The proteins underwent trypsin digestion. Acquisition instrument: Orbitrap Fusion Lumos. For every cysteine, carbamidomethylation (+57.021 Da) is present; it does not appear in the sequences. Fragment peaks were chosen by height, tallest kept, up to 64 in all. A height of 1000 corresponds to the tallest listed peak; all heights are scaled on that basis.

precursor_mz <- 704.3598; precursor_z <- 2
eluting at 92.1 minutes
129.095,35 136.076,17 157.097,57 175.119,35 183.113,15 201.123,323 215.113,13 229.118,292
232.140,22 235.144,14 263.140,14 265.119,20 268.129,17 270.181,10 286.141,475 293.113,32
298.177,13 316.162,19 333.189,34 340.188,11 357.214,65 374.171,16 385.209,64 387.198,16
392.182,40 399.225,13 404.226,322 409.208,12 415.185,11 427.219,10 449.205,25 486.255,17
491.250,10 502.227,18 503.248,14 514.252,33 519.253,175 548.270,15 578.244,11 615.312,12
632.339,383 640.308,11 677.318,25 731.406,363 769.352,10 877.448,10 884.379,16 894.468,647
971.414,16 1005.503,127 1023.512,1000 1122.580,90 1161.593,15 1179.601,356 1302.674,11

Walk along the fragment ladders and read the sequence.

The precursor sits at m/z 704.3598 with charge 2+, so the neutral mass is 1406.705 Da.

Reading from the C-terminal end, the y series starts at water plus a proton (19.018):
y1 175.119: +156.101 = R
y2 232.140: +57.021 = G
y3 333.189: +101.049 = T
y4 404.226: +71.037 = A
y5 519.253: +115.027 = D
y6 632.339: +113.086 = L/I
y7 731.406: +99.067 = V
y8 894.468: +163.062 = Y
y9 1023.512: +129.044 = E
y10 1122.580: +99.068 = V
y11 1179.601: +57.021 = G
Final y -> MH+: 228.11 = a gap consistent with D + L/I, or E + V, or M + P

With a proton (1.007) as the starting point, the b ladder from the N-terminus reads:
b2 229.118: +228.111 = a gap consistent with D + L/I, or E + V, or M + P
b3 286.141: +57.023 = G
b4 385.209: +99.068 = V
b5 514.252: +129.043 = E
b6 677.318: +163.066 = Y

What the steps support is {228.111}GVEYVLDATGR; they leave the rest open. Leu and Ile weigh the same, so both are written L.

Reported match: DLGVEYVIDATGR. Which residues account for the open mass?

Gap 228.111 -> DL (228.111)
Calculated mass 1406.704 Da; observed 1406.705 Da.

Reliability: 99%
Peak annotations:
175.119: y1+
232.140: y2+
333.189: y3+
404.226: y4+
519.253: y5+
632.339: y6+
731.406: y7+
894.468: y8+
1023.512: y9+
1122.580: y10+
1179.601: y11+
229.118: b2+
286.141: b3+
385.209: b4+
514.252: b5+
677.318: b6+
215.113: y2-NH3+
316.162: y3-NH3+
387.198: y4-NH3+
502.227: y5-NH3+
615.312: y6-NH3+
877.448: y8-NH3+
1005.503: y9-H2O+
1161.593: y11-H2O+
268.129: b3-H2O+
201.123: a2+
357.214: a4+
486.255: a5+
157.097: int(GV)
235.144: int(YV-CO)
263.140: int(YV)
265.119: int(EY-CO)
270.181: int(LGV)
293.113: int(EY)
374.171: int(VEY-H2O)
392.182: int(VEY)
399.225: int(LGVE)
449.205: int(GVEY)
491.250: int(VEYV)
136.076: imm(Y)